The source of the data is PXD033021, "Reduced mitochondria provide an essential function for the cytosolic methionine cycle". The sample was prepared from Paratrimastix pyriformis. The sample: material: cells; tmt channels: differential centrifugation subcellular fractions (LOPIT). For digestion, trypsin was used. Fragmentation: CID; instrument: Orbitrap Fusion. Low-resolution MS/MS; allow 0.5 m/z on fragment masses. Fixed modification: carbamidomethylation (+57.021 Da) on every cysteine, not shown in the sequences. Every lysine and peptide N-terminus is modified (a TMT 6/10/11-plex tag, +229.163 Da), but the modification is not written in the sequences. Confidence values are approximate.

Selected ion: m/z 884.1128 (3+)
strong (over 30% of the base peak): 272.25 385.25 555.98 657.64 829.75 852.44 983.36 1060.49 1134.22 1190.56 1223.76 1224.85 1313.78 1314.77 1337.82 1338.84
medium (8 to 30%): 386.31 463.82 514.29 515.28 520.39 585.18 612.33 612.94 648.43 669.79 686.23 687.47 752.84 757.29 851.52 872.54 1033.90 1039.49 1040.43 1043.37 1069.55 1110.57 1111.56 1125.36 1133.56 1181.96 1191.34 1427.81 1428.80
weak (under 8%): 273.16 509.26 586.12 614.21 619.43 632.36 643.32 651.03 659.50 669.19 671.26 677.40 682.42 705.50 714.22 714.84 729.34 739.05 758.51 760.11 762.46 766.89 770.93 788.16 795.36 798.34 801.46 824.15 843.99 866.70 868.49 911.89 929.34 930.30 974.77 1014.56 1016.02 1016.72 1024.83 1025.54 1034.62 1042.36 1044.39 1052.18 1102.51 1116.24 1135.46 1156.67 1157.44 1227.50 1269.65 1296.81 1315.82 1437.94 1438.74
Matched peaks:
272.25,y2+
385.25,y3+
514.29,y4+
585.18,y5+
686.23,y6+
757.29,y7+
1014.56,y9+
1313.78,y12+
657.64,y12++
1427.81,y13+
770.93,y14++
643.32,b3+
463.82,b6++
1039.49,b7+
520.39,b7++
1110.57,b8+
1223.76,b9+
612.33,b9++
1337.82,b10+
983.36,b16++
1033.90,b17++
1133.56,b19++
1190.56,b20++
868.49,y8-NH3+
648.43,y12-H2O++
682.42,b4-H2O+
555.98,b8++ or b2+
386.31,y3+ isotope
515.28,y4+ isotope
586.12,y5+ isotope
1040.43,b7+ isotope
1111.56,b8+ isotope
1224.85,b9+ isotope
1314.77,y12+ isotope
1428.80,y13+ isotope
Match: YYSGEPLALNPDSEQATAEIPR
Match confidence: 99%
Alternatives: nothing close
PTMs: only the fixed ones; Precursor error: +1.5 ppm; Intensity explained: 56%; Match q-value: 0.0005; Source protein: Uncharacterized protein (PAPYR_1802, A0ABQ8US66); Protein's organism: Paratrimastix pyriformis; Specificity: one end was not made by the enzyme; Order not shown by the fragments: Y1-S3, G4-P6, P11-S13, E14-Q15, P21-R22